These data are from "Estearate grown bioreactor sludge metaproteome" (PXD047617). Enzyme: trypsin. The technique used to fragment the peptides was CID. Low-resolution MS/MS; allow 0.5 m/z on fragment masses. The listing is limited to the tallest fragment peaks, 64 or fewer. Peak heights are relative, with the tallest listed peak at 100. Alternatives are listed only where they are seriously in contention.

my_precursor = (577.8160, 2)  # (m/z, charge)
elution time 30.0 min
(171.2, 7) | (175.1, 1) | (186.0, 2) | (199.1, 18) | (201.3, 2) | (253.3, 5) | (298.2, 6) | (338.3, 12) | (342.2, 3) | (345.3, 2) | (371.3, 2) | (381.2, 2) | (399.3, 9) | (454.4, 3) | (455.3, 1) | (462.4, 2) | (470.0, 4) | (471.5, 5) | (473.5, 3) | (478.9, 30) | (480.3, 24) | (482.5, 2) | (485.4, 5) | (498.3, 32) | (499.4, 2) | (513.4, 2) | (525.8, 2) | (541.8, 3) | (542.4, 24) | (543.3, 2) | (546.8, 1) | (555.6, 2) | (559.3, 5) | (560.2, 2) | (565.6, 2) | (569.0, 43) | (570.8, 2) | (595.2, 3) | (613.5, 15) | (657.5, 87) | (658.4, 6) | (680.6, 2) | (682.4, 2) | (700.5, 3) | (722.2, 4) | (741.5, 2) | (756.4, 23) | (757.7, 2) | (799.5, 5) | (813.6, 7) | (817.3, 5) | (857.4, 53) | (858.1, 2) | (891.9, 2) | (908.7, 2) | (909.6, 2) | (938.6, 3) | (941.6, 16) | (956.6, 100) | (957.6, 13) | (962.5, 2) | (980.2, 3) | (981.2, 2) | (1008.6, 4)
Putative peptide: AIITVDGFYR
P(correct): 99%
Formula: C54H83N13O15
Precursor mass error: +3.7 ppm
Cleavages seen: 6 of 9
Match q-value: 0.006
Observed mass: 1153.617 Da
Ions assigned: y5 = 657.5, y7 = 857.4, prec-H2O++ = 569.0, b5 = 498.3, y4 = 542.4, b5-H2O = 480.3, y6 = 756.4, b6 = 613.5, y2 = 338.3, b4 = 399.3, b3 = 298.2, y5 iso1 = 658.4, b8-H2O = 799.5, b8 = 817.3, y3 = 485.4, a4 = 371.3, b5 iso1 = 499.4, y4 iso1 = 543.3